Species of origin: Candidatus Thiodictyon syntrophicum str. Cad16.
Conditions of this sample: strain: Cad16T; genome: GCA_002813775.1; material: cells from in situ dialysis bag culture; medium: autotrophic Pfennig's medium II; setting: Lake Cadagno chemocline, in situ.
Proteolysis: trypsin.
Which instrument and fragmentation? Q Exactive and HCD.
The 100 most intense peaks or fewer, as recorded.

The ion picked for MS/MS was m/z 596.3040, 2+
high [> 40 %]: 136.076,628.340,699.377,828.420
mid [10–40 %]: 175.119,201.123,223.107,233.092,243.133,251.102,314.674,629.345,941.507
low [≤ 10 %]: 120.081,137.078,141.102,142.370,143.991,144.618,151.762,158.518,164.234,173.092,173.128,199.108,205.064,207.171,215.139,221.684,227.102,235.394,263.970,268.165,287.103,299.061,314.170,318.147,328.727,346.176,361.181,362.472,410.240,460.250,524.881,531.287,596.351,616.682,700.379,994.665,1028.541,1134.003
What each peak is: 136.076 [immonium Y] | 137.078 [immonium Y iso1] | 173.128 [int. SL-CO] | 175.119 [y1] | 201.123 [int. SL] | 215.139 [int. LE-CO] | 223.107 [a2] | 233.092 [b2-H2O] | 243.133 [int. LE] | 251.102 [b2] | 268.165 [int. PAV] | 314.170 [int. LEA] | 314.674 [y6++] | 346.176 [b3-H2O] | 361.181 [y3] | 460.250 [y4] | 531.287 [y5] | 628.340 [y6] | 629.345 [y6 iso1] | 699.377 [y7] | 700.379 [y7 iso1] | 828.420 [y8] | 941.507 [y9] | 1028.541 [y10]
Peptide: YSLEAPAVADR [0.99]
Monoisotopic mass: 1190.5932 Da | Error: +0.2 ppm | Intensity explained: 81% | Bonds covered: 9 of 10 | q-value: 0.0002 | Organism: Candidatus Thiodictyon | Precursor neutral mass: 1190.593 Da